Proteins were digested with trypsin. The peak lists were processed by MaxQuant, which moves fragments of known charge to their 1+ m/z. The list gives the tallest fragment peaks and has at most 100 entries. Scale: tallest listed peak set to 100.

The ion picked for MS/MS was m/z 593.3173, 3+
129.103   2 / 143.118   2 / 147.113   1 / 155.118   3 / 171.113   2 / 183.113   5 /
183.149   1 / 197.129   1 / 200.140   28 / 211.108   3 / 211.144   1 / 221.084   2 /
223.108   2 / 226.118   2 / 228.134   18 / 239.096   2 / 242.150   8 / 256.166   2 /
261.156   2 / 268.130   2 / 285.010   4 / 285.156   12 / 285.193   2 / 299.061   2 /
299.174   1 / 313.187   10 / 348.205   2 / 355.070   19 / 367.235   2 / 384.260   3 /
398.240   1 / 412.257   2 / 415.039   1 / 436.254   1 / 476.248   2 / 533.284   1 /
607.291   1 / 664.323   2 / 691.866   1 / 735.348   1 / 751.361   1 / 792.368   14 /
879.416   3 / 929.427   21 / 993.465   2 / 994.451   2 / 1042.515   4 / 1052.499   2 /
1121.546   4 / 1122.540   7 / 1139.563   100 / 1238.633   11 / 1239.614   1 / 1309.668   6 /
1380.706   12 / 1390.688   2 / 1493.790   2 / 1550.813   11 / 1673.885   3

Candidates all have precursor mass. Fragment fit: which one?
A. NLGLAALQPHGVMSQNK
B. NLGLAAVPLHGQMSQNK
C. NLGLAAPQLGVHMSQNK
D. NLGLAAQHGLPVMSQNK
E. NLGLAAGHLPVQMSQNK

Pick B, NLGLAAVPLHGQMSQNK. Matched b and y ions by option: 12 for A, 17 for B, 12 for C, 12 for D and 13 for E.

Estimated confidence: confident, 99%
Marked peaks: 129.103: y1-H2O+, 143.118: int LG-CO, 147.113: y1+, 171.113: int LG, 183.149: int PL-CO, 197.129: int VP, 200.140: a2+, 211.108: b2-NH3+, 211.144: int PL, 228.134: b2+, 242.150: int GLA, 256.166: int LAA, 261.156: y2+, 268.130: b3-NH3+, 285.156: b3+, 313.187: int GLAA, 348.205: int PLH, 398.240: b4+, 476.248: y4+, 533.284: int PLHGQ, 607.291: y5+, 664.323: int PLHGQM, 735.348: y6+, 792.368: y7+, 929.427: y8+, 1042.515: y9+, 1121.546: y10-H2O+, 1122.540: y10-NH3+, 1139.563: y10+, 1238.633: y11+, 1309.668: y12+, 1380.706: y13+, 1493.790: y14+, 1550.813: y15+